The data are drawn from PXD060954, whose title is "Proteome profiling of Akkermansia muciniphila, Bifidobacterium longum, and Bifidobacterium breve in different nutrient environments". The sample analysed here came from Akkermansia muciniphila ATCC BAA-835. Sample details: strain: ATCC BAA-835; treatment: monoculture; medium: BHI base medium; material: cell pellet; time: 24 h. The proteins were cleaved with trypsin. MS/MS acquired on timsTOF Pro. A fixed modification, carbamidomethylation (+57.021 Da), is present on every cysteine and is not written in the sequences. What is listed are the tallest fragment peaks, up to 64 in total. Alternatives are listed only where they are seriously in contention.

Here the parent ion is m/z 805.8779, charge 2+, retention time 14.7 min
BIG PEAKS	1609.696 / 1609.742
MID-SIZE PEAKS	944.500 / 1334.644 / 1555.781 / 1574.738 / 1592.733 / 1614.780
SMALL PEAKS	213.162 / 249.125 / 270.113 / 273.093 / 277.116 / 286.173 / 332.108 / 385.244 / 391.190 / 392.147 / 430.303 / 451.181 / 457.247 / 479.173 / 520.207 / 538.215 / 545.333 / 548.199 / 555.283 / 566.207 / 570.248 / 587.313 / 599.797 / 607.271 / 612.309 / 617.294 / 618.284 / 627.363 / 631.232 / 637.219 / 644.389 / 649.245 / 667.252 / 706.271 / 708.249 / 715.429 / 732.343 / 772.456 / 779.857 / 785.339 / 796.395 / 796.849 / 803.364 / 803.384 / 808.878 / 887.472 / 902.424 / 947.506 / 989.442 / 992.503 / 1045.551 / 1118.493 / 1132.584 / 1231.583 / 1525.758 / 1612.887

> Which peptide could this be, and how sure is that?
- FEDSSTGN(deam)GAVDAVIK, probability 0.99

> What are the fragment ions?
y4 = 430.303 | y5 = 545.333 | y6 = 644.389 | y7 = 715.429 | y8 = 772.456 | y9 = 887.472 | y10 = 944.500 | y11 = 1045.551 | y12 = 1132.584 | y14 = 1334.644 | y15^2+ = 732.343 | b2 = 277.116 | b3 = 392.147 | b4 = 479.173 | b5 = 566.207 | b6 = 667.252 | y6-NH3 = 627.363 | b5-H2O = 548.199 | b6-H2O = 649.245 | b7-H2O = 706.271 | a2 = 249.125 | a4 = 451.181 | a5 = 538.215 | internal EDS = 332.108

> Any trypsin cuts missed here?
No missed cleavages.

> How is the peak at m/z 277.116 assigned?
The ion at m/z 277.116 is b2, corresponding to the first 2 residues (FE), charge 1+.